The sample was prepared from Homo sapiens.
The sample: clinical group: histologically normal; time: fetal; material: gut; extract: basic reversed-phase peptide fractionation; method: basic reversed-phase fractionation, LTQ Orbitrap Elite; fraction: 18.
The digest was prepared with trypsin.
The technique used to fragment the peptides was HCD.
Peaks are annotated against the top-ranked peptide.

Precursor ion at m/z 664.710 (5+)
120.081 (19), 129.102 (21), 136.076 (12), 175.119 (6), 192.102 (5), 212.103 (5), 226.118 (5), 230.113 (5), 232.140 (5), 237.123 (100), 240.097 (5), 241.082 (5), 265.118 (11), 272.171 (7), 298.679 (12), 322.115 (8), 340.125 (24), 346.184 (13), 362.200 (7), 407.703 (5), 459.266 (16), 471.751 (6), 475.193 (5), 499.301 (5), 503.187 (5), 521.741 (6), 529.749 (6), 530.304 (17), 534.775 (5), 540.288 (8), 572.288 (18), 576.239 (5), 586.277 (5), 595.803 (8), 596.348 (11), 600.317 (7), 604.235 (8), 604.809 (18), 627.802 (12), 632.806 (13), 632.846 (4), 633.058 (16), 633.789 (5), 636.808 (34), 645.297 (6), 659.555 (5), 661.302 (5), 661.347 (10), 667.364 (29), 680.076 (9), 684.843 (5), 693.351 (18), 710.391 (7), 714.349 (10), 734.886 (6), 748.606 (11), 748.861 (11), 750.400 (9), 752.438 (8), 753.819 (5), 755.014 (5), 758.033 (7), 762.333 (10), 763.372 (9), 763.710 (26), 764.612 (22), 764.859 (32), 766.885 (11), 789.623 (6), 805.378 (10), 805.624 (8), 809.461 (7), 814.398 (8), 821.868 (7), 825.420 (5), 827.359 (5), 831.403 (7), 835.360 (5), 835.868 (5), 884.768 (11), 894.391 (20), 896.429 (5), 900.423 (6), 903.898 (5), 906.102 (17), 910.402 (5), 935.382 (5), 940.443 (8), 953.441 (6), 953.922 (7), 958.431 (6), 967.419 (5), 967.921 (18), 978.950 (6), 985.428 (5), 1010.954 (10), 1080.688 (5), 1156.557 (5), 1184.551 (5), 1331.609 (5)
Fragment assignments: 120.081: imm F, 136.076: imm Y, 175.119: y1+, 232.140: y2+, 237.123: a2+, 265.118: b2+, 322.115: internal SDH-H2O, 340.125: internal SDH, 346.184: y3+, 407.703: y7++, 459.266: y4+, 471.751: y8++, 503.187: internal YSDH, 530.304: y5+, 540.288: y10-CH4SO++, 572.288: y10++, 576.239: a5+, 586.277: b10++, 604.235: b5+, 604.809: y11-CH4SO++, 627.802: y11-H2O++, 636.808: y11++, 661.302: precursor-NH3^5, 661.347: y12-CH4SO++, 667.364: y6+, 684.843: y12-NH3++, 693.351: y12++, 734.886: y13-CH4SO++, 750.400: y7-CH4SO+, 755.014: y19+++, 766.885: y13++, 814.398: y7+, 831.403: y14++, 894.391: b15++, 906.102: y23+++, 953.441: y16++, 958.431: b8+, 967.921: b16++, 978.950: y17-CH4SO++, 1010.954: y17++
Top hit: TYSDHPEKVNKDDEEFIESNKM(ox)HAINGR, probability 99%
Mods: oxidation on M22
Formula: C140H215N41O51S
Theoretical neutral mass: 3318.5211 Da
Backbone bonds with an ion: 20 of 27
Protein: Ceruloplasmin (CP, P00450)
Location: 937-964
Species: Homo sapiens
Observed mass: 3318.514 Da
Order not fixed by the main ion series: T1-Y2, S3-H5, P6-K8, D13-E14, S19-N20